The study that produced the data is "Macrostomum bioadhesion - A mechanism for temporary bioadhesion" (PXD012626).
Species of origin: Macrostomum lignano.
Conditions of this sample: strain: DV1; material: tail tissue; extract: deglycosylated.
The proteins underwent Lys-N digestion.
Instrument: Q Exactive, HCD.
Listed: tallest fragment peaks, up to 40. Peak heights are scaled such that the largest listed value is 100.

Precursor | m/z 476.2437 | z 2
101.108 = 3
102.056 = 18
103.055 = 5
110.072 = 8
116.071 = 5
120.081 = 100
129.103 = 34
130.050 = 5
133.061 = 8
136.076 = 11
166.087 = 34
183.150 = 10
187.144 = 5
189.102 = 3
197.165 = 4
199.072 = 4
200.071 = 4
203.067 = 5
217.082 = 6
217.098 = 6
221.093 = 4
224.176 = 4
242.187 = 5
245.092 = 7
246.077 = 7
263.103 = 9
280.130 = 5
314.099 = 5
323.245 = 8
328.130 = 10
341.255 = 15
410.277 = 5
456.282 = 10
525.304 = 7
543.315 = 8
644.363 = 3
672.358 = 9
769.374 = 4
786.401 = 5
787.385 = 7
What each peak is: y1 +F (166.09) | y2 +N (280.13) | b2 +KL (242.19) | b3 +V (341.26) | b4 +D (456.28) | b5 +S (543.32) | b6 +E (672.36) | b7 +N (786.40) | y2-NH3 (263.10) | b2-H2O (224.18) | b3-H2O (323.25) | b5-H2O (525.30) | b7-NH3 (769.37) | a1 (101.11) | a6 (644.36) | internal SE-H2O (199.07) | internal DS (203.07) | internal SE (217.08) | immonium E (102.06) | immonium F (120.08)
Leading candidate: KLVDSENF
Reliability: 99%
Error: +2.0 ppm | Matched intensity: 63% | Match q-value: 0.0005 | Measured neutral mass: 950.473 Da | Specificity: one end was not made by the enzyme | Order not fixed by the main ion series: K1-L2